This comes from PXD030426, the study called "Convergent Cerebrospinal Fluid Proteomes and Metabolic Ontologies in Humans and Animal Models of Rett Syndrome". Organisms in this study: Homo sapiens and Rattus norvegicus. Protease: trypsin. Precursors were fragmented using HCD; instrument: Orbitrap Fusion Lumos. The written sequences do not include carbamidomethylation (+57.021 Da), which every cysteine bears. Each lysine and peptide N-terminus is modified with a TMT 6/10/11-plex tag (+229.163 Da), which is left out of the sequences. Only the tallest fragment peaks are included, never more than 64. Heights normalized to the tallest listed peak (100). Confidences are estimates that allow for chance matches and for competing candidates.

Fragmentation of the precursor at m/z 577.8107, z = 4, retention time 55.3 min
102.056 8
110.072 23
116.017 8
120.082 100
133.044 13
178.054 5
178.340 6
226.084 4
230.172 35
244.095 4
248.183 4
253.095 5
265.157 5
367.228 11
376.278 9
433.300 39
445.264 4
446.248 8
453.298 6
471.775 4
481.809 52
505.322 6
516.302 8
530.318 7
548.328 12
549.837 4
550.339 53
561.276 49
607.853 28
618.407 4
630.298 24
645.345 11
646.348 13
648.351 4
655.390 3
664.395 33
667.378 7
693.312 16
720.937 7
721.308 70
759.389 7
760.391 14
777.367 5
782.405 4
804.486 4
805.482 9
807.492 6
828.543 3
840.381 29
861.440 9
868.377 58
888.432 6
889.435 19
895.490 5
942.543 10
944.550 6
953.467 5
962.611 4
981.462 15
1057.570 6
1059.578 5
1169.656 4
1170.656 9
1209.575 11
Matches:
- SEDCFILDHGKDGK - 0.99
PTMs: only the fixed ones
Precursor mass error: -0.0 ppm
Matched intensity: 74%
Backbone bonds with an ion: 12 of 13
Observed mass: 2307.214 Da
Interpreted peaks: Imm-E at 102.06, Imm-H at 110.07, Imm-F at 120.08, Imm-C(cam) at 133.04, tag ion at 230.17, DH internal at 253.10, y6+++ at 367.23, y1 at 376.28, y2 at 433.30, b2 at 446.25, y4++ at 453.30, y5++ at 481.81, y3-H2O at 530.32, y3 at 548.33, y6++ at 550.34, b3 at 561.28, y7++ at 607.85, y8-H2O++ at 655.39, y8++ at 664.40, DHGK internal at 667.38, a4 at 693.31, y9++ at 720.94, b4 at 721.31, a5 at 840.38, b5 at 868.38, a6 at 953.47, y5 at 962.61, b6 at 981.46, b8 at 1209.58